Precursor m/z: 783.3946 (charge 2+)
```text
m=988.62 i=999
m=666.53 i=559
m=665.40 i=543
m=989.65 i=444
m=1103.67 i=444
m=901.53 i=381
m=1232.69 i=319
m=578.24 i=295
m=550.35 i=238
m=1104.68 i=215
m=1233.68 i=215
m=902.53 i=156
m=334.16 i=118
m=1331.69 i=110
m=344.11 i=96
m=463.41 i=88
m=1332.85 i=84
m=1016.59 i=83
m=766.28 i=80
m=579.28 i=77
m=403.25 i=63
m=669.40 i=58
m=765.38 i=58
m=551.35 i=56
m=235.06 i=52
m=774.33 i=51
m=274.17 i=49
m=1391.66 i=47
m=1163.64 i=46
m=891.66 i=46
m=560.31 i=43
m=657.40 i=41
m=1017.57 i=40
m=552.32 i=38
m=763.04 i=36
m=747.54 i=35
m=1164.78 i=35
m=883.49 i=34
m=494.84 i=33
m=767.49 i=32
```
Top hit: SFVEDPLIDFEVR (confidence 0.99)
Modified residues: none; Elemental formula: C72H108N16O23; Mass error: -1.7 ppm; Intensity explained: 92%; Cleavages seen: 10 of 12; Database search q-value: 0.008; Neutral mass: 1564.775 Da
Peak labels: 235.06 -> b(2)+, 274.17 -> y(2)+, 334.16 -> b(3)+, 403.25 -> y(3)+, 463.41 -> b(4)+, 494.84 -> y(8)++, 550.35 -> y(4)+, 551.35 -> y(4)+ isotope, 560.31 -> b(5)-H2O+, 578.24 -> b(5)+, 579.28 -> b(5)+ isotope, 665.40 -> y(5)+, 666.53 -> y(11)++, 883.49 -> b(8)-H2O+, 891.66 -> y(7)+, 901.53 -> b(8)+, 902.53 -> b(8)+ isotope, 988.62 -> y(8)+, 989.65 -> y(8)+ isotope, 1016.59 -> b(9)+, 1017.57 -> b(9)+ isotope, 1103.67 -> y(9)+, 1104.68 -> y(9)+ isotope, 1163.64 -> b(10)+, 1164.78 -> b(10)+ isotope, 1232.69 -> y(10)+, 1233.68 -> y(10)+ isotope, 1331.69 -> y(11)+, 1332.85 -> y(11)+ isotope, 1391.66 -> b(12)+

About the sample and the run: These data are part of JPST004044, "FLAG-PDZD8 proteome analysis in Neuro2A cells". Sample organism: Mus musculus. Conditions of this sample: strain: Neuro2A; material: cells; extract: FLAG immunoprecipitate. The proteins were cleaved with trypsin. The peptides were measured on LTQ Orbitrap. MS2 resolution: low (0.5 m/z tolerance).